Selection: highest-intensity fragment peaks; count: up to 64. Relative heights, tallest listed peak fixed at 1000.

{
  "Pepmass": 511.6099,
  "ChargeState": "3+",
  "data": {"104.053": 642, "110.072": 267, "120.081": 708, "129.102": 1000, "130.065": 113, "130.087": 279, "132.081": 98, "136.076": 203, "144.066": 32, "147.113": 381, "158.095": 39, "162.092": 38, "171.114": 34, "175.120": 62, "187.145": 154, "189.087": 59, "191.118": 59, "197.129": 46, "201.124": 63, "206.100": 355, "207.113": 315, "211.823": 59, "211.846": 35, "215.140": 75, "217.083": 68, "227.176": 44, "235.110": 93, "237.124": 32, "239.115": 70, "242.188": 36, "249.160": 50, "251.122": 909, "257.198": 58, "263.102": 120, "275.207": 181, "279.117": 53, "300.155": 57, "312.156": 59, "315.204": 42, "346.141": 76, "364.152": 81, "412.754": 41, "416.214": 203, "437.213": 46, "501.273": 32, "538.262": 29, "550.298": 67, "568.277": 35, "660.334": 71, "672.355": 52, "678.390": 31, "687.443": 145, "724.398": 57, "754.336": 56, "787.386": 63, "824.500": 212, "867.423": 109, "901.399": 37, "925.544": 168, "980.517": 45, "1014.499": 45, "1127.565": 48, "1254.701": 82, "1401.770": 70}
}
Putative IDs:
1. MFDTLTHGELLKK (0.99)
Modified residues: none | Formula: C69H113N17O20S | Monoisotopic mass: 1531.8069 Da | Intensity explained: 70% | Bond coverage: 7 of 12 | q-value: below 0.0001 | Taxon: Bacillus subtilis | Observed mass: 1531.808 Da
Annotation: 147.113: y1 +K, 275.207: y2 +K, 687.443: y6, 824.500: y7 +H, 412.754: y7²⁺, 925.544: y8 +T, 1254.701: y11 +DTL, 1401.770: y12 +F, 279.117: b2 +MF, 129.102: y1-H2O, 130.087: y1-NH3, 257.198: y2-H2O, 251.122: a2, 187.145: internal TL-CO, 189.087: internal DT-CO, 197.129: internal TL-H2O, 215.140: internal TL, 217.083: internal DT, 227.176: internal LL, 235.110: internal FD-CO, 239.115: internal TH, 242.188: internal LK, 263.102: internal FD, 300.155: internal GEL, 346.141: internal FDT-H2O, 364.152: internal FDT, 437.213: internal HGEL, 104.053: immonium M, 110.072: immonium H, 120.081: immonium F

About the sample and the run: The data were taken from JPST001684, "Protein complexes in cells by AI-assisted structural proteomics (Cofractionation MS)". Source species: Bacillus subtilis subsp. subtilis str. 168. Recorded for this sample: strain: 168. Proteolysis was carried out with trypsin. The mass spectrometer was Q Exactive.